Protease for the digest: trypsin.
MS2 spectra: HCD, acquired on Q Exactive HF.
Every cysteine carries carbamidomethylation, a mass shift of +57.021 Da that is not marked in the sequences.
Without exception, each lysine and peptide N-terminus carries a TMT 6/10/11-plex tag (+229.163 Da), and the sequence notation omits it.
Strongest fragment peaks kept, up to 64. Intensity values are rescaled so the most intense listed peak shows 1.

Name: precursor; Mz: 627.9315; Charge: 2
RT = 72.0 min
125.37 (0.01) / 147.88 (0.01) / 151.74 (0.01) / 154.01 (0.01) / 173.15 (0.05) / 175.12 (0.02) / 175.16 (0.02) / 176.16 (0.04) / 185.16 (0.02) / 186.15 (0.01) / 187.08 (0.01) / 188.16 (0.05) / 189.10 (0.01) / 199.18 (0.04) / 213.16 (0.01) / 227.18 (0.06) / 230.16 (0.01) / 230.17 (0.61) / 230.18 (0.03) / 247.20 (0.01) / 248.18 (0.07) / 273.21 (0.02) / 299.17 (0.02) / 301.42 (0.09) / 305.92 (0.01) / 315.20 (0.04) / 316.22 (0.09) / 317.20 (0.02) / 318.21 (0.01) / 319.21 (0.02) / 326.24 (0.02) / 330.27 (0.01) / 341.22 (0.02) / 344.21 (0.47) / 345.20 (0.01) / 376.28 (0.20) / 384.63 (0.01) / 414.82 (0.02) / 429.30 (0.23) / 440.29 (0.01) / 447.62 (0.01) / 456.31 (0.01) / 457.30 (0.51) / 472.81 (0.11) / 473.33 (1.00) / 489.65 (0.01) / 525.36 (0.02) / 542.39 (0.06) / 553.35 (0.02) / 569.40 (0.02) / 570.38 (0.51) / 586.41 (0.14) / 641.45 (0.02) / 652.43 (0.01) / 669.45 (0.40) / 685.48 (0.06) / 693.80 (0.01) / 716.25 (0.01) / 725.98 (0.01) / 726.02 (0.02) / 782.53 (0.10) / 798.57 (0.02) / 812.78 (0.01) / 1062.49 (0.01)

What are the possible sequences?
NLIVIPK - 99%

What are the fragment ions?
473.33 [y2]; 230.17 [intact tag]; 457.30 [b2]; 570.38 [b3]; 344.21 [b1]; 669.45 [b4]; 429.30 [a2]; 376.28 [y1]; 586.41 [y3]; 782.53 [b5]; 316.22 [a1]; 227.18 [internal LI]; 542.39 [a3]; 685.48 [y4]; 199.18 [internal LI-CO]; 641.45 [a4]; 185.16 [internal IV-CO]; 553.35 [b3-NH3]; 326.24 [internal LIV]; 798.57 [y5]; 652.43 [b4-NH3]; 213.16 [internal IV]